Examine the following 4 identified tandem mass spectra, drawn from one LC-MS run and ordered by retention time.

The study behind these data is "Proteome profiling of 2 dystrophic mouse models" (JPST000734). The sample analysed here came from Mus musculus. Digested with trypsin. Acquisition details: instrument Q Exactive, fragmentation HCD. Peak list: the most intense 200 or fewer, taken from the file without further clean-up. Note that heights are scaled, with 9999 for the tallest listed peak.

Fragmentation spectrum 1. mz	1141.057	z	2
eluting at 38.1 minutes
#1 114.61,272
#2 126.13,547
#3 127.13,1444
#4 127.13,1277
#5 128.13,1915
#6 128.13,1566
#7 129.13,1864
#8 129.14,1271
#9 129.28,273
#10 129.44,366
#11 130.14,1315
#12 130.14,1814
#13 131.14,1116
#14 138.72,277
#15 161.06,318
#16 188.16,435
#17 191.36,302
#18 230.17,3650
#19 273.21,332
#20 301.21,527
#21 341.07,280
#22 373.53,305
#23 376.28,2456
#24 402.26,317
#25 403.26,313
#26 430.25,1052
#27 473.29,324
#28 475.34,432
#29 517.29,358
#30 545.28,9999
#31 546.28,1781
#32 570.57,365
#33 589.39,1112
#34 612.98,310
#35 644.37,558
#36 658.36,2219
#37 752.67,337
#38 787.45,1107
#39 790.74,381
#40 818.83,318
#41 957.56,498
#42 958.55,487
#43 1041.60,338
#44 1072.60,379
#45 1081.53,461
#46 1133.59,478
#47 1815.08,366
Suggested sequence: [TMT6plex]-AEDLPQM[Oxidation]DDAVM[Oxidation]DNVK[TMT6plex] - fairly confident, 90%
Matched intensity: 85%; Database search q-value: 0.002; Species: Mus musculus
What each peak is:
ion	m/z
reporter	126.13
reporter	127.13
reporter	127.13
reporter	128.13
reporter	128.13
reporter	129.13
reporter	129.14
reporter	130.14
reporter	130.14
reporter	131.14
whole tag	230.17
a1	273.21
b1	301.21
y1	376.28
a2	402.26
b2	430.25
y2	475.34
a3	517.29
b3	545.28
b3 iso1	546.28
y3	589.39
b4	658.36
y5-CH4SO	787.45
y7-CH4SO	957.56
y7-CH4SO iso1	958.55
b8-CH4SO	1081.53

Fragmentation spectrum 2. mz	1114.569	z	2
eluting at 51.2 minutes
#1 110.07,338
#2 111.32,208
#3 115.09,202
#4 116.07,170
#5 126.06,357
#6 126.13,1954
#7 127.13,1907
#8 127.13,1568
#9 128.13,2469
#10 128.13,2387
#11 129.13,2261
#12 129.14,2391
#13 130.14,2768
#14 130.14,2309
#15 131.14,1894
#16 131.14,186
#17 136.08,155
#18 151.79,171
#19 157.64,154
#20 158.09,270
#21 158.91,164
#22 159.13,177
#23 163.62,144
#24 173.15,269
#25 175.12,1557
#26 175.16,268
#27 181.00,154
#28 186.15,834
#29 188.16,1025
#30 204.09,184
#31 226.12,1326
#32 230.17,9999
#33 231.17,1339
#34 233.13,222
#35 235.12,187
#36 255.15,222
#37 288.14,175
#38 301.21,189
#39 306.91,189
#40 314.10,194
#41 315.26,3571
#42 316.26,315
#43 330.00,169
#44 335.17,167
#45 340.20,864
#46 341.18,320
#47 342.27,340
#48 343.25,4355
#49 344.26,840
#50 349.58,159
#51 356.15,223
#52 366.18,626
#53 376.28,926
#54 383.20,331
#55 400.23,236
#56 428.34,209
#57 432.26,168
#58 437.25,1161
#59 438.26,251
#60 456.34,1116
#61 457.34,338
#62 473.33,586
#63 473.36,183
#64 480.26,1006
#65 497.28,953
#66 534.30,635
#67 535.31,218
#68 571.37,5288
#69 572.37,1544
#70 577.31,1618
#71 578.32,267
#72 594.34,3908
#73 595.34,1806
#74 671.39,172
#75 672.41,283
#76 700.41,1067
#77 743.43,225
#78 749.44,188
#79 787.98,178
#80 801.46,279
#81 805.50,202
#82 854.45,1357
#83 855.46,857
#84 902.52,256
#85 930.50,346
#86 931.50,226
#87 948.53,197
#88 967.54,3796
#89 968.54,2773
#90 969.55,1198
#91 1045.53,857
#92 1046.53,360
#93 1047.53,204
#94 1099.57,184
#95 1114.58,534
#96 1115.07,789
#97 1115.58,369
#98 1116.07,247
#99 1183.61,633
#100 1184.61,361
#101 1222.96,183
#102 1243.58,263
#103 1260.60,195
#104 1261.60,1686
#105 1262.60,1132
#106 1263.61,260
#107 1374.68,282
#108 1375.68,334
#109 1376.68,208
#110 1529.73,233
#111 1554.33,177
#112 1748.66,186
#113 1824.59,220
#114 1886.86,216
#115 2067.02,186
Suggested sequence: [TMT6plex]-ILDETEDTDLPYPPPQR - confident, 99%
Matched intensity: 84%; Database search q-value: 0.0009; Species: Mus musculus
What each peak is:
ion	m/z
reporter	126.13
reporter	127.13
reporter	127.13
reporter	128.13
reporter	128.13
reporter	129.13
reporter	129.14
reporter	130.14
reporter	130.14
reporter	131.14
reporter	131.14
immonium Y	136.08
y1-NH3	158.09
y1	175.12
int(PQ)	226.12
whole tag	230.17
whole tag iso1	231.17
a1	315.26
a1 iso1	316.26
b1	343.25
b1 iso1	344.26
y3-NH3	383.20
y3	400.23
a2	428.34
b2	456.34
b2 iso1	457.34
y4-NH3	480.26
y4	497.28
b3	571.37
b3 iso1	572.37
y5-NH3	577.31
y5-NH3 iso1	578.32
y5	594.34
y5 iso1	595.34
a4	672.41
b4	700.41
b5	801.46
y7	854.45
y7 iso1	855.46
b6	930.50
b6 iso1	931.50
y8	967.54
y8 iso1	968.54
y8 iso2	969.55
b7	1045.53
b7 iso1	1046.53
b7 iso2	1047.53
parent++	1114.58
parent++ iso1	1115.07
parent++ iso2	1115.58
parent++ iso3	1116.07
y10	1183.61
y10 iso1	1184.61
b9-H2O	1243.58
b9	1261.60
b9 iso1	1262.60
b9 iso2	1263.61
b10	1374.68
b10 iso1	1375.68

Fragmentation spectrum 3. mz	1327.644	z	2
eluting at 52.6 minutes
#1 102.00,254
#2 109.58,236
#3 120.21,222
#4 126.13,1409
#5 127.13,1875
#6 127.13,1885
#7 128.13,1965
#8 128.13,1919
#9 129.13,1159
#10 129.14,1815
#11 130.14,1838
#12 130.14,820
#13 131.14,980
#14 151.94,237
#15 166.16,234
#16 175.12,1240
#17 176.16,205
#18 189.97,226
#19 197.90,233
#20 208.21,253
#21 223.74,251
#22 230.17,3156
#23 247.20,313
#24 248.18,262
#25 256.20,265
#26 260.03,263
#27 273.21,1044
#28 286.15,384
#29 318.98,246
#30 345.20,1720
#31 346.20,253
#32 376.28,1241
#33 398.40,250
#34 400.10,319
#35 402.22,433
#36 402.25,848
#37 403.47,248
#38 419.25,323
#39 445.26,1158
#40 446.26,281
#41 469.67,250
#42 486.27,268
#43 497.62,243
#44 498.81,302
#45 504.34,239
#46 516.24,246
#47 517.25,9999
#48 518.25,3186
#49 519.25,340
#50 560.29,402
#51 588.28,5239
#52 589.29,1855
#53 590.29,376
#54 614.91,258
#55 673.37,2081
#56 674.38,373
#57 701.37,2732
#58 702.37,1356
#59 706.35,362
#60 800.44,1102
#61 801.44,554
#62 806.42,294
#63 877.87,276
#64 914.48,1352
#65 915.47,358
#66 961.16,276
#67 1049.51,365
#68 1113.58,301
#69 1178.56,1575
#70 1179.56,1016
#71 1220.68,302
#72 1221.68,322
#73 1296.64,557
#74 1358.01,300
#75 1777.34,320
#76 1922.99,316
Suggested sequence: [TMT6plex]-DGDAIVNAQAIDEGWM[Oxidation]YGTVQR - fairly confident, 90%
Matched intensity: 81%; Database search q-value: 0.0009
What each peak is:
ion	m/z
reporter	126.13
reporter	127.13
reporter	127.13
reporter	128.13
reporter	128.13
reporter	129.13
reporter	129.14
reporter	130.14
reporter	130.14
reporter	131.14
y1	175.12
whole tag	230.17
y2-NH3	286.15
b1	345.20
b1 iso1	346.20
b2	402.22
y3	402.25
y4-NH3	486.27
b3	517.25
b3 iso1	518.25
b3 iso2	519.25
a4	560.29
b4	588.28
b4 iso1	589.29
b4 iso2	590.29
a5	673.37
a5 iso1	674.38
b5	701.37
b5 iso1	702.37
y6-NH3	706.35
b6	800.44
b6 iso1	801.44
y7-CH4SO	806.42
b7	914.48
b9	1113.58
y10-CH4SO	1178.56
y10-CH4SO iso1	1179.56

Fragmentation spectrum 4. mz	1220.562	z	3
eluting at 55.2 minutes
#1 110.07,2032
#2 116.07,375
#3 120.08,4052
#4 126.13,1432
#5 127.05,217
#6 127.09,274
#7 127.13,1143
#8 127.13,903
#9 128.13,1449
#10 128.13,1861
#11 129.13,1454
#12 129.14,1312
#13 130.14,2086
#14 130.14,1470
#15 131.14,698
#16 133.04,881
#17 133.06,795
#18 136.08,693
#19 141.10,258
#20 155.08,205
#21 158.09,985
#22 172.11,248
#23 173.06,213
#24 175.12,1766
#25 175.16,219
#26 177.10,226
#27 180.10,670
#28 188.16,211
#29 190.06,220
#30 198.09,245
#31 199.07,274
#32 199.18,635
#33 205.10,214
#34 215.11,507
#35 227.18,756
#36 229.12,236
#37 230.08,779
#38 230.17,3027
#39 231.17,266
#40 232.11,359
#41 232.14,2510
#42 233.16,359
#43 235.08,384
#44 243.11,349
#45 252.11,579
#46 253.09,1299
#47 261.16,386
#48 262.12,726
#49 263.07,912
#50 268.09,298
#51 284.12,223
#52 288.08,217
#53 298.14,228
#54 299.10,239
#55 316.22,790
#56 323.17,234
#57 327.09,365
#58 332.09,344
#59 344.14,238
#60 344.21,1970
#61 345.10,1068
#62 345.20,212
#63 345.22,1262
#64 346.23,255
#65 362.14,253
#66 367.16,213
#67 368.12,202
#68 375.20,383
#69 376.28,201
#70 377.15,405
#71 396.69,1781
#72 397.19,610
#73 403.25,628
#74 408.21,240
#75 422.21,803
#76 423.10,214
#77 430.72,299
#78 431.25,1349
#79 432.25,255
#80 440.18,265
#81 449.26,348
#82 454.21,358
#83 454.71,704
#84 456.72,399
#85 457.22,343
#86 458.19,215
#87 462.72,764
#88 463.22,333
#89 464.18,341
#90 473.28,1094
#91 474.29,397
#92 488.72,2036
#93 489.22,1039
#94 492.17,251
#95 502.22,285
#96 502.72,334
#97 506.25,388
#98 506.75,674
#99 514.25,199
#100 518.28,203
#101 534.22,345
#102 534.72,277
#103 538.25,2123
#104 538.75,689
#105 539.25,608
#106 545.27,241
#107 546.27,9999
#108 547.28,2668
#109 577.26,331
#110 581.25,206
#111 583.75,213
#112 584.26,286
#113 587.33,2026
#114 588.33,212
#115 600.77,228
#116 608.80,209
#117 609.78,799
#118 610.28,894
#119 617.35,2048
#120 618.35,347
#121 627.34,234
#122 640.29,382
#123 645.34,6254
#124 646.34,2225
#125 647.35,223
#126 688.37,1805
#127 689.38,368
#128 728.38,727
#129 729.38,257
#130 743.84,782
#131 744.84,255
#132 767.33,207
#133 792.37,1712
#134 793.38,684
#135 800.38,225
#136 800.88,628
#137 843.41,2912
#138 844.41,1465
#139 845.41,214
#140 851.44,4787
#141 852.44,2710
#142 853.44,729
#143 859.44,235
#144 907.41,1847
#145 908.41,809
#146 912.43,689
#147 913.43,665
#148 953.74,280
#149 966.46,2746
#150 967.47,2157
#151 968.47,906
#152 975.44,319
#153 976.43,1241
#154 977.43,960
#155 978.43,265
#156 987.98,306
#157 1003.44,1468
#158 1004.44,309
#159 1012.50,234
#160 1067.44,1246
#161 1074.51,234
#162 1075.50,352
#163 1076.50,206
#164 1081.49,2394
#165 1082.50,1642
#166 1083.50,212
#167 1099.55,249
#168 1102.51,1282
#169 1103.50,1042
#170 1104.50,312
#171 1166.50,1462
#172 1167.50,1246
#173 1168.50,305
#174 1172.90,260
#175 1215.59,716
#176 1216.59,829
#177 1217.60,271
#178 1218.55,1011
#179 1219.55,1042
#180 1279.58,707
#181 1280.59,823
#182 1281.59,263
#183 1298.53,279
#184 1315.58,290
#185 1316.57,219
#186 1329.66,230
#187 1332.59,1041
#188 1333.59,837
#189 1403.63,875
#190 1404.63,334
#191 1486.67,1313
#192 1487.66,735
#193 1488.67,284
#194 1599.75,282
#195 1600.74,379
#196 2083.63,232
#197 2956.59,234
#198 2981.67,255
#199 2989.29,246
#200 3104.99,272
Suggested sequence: [TMT6plex]-NSDVM[Oxidation]DC[Carbamidomethyl]VILDDGGFLLM[Oxidation]ANHDDYTNQIGR - confident, 99%
Matched intensity: 77%; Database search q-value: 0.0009; Species: Mus musculus
What each peak is:
ion	m/z
immonium H	110.07
immonium F	120.08
reporter	126.13
reporter	127.13
reporter	127.13
reporter	128.13
reporter	128.13
reporter	129.13
reporter	129.14
reporter	130.14
reporter	130.14
reporter	131.14
immonium C(cam)	133.04
immonium Y	136.08
y1-NH3	158.09
int(DG)	173.06
y1	175.12
int(GF-CO)	177.10
int(IL-CO)	199.18
int(GF)	205.10
y2-NH3	215.11
int(IL)	227.18
int(LD)	229.12
int(DGG)	230.08
whole tag	230.17
whole tag iso1	231.17
y2	232.14
int(FL-CO)	233.16
int(NQ)	243.11
int(NH)	252.11
int(HD)	253.09
int(FL)	261.16
int(GGF)	262.12
int(M[Oxidation]D)	263.07
int(DDG)	288.08
a1	316.22
int(LDD)	344.14
b1	344.21
int(DDGG)	345.10
y3	345.22
y3 iso1	346.23
int(DVM[Oxidation])	362.14
int(HDD)	368.12
int(GGFL)	375.20
int(DGGF)	377.15
a2	403.25
int(M[Oxidation]DC[Carbamidomethyl])	423.10
b2	431.25
b2 iso1	432.25
y4	473.28
y4 iso1	474.29
a3	518.28
b3	546.27
b3 iso1	547.28
y5	587.33
y5 iso1	588.33
y10-H2O++	600.77
y10++	609.78
y10++ iso1	610.28
a4	617.35
a4 iso1	618.35
b4-H2O	627.34
b4	645.34
b4 iso1	646.34
b4 iso2	647.35
y6	688.37
y6 iso1	689.38
b5-CH4SO	728.38
b5-CH4SO iso1	729.38
y13-NH3++	767.33
b5	792.37
b5 iso1	793.38
b6-CH4SO	843.41
b6-CH4SO iso1	844.41
b6-CH4SO iso2	845.41
y7	851.44
y7 iso1	852.44
y7 iso2	853.44
b6	907.41
b6 iso1	908.41
y8	966.46
y8 iso1	967.47
y8 iso2	968.47
b7-CH4SO	1003.44
b7-CH4SO iso1	1004.44
b7	1067.44
y9	1081.49
y9 iso1	1082.50
y9 iso2	1083.50
b8-CH4SO	1102.51
b8-CH4SO iso1	1103.50
b8-CH4SO iso2	1104.50
b8	1166.50
b8 iso1	1167.50
b8 iso2	1168.50
b9-CH4SO	1215.59
b9-CH4SO iso1	1216.59
y10	1218.55
y10 iso1	1219.55
b9	1279.58
b9 iso1	1280.59
b9 iso2	1281.59
y11-NH3	1315.58
y11-NH3 iso1	1316.57
y11	1332.59
y11 iso1	1333.59
y12	1403.63
y12 iso1	1404.63
b24++	1486.67
y14-CH4SO	1599.75
y14-CH4SO iso1	1600.74